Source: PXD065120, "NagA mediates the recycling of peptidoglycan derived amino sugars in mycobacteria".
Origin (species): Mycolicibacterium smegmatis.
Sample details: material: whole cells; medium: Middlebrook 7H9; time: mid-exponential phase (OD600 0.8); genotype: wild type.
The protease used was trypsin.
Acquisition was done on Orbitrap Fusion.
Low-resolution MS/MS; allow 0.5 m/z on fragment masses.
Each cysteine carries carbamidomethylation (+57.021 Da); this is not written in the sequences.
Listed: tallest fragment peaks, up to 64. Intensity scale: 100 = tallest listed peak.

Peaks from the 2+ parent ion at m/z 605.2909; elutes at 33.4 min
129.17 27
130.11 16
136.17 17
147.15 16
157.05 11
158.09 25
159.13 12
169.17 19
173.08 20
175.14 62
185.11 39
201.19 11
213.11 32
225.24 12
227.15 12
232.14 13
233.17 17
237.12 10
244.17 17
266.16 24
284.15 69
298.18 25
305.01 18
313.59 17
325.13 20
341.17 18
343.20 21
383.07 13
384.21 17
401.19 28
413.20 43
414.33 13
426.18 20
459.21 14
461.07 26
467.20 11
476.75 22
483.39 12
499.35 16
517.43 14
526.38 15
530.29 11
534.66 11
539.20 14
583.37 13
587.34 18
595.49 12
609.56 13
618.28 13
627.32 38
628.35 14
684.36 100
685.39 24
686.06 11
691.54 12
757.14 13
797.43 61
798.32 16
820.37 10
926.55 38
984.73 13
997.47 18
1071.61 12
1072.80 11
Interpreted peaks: 175.14 y1, 401.19 y3, 530.29 y4, 627.32 y5, 684.36 y6, 797.43 y7, 926.55 y8, 997.47 y9, 499.35 y9^2, 213.11 b2, 284.15 b3, 413.20 b4, 526.38 b5, 583.37 b6, 158.09 y1-NH3, 384.21 y3-NH3, 266.16 b3-H2O, 185.11 a2, 414.33 b4 13C, 628.35 y5 13C, 685.39 y6 13C, 798.32 y7 13C
Suggested sequence: DPAELGPEPER (0.99)
Mods: none | Calculated mass: 1208.5673 Da | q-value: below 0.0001 | Precursor neutral mass: 1208.567 Da | Order not fixed by the main ion series: D1-P2, P9-E10